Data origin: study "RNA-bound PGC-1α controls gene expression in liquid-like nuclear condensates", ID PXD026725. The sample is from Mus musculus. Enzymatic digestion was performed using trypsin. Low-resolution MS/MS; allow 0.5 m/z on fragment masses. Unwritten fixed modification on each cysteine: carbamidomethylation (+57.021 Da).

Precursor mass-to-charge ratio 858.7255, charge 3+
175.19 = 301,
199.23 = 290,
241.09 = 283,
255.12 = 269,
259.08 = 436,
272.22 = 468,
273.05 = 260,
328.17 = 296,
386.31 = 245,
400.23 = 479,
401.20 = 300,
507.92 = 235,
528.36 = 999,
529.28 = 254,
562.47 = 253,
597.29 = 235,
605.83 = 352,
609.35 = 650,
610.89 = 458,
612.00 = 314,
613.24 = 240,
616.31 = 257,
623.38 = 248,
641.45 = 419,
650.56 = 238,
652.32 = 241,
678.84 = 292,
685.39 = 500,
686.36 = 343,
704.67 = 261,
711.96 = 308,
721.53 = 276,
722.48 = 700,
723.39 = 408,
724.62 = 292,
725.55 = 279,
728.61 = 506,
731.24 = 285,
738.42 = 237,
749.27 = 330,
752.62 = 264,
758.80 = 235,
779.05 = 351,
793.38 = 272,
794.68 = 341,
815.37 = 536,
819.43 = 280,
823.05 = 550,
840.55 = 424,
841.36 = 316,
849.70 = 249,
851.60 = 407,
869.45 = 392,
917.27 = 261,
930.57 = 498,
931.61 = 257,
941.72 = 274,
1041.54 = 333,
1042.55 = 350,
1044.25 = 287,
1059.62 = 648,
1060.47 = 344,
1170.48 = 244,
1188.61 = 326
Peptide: ALSHAELFGDESEEEDSSLGAGAPR
Chance of being right: 0.99
Precursor error: +1.1 ppm
Intensity explained: 44%
Cleavages seen: 14 of 24
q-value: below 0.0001
Source protein: RNA exonuclease 1 homolog (Rexo1, Q7TT28)
Residues: 503-527
Species: Mus musculus
Precursor neutral mass: 2573.155 Da
Peak identities:
- 175.19: y1
- 400.23: y4
- 528.36: y6
- 641.45: y7
- 728.61: y8
- 815.37: y9
- 930.57: y10
- 1059.62: y11
- 1188.61: y12
- 609.35: b6
- 722.48: b7
- 869.45: b8
- 1041.54: b10
- 1170.48: b11
- 823.05: b15^2
- 623.38: y7-18
- 650.56: y13-18^2
- 272.22: y2 or b3
- 529.28: y6 13C
- 723.39: b7 13C
- 931.61: y10 13C
- 1060.47: y11 13C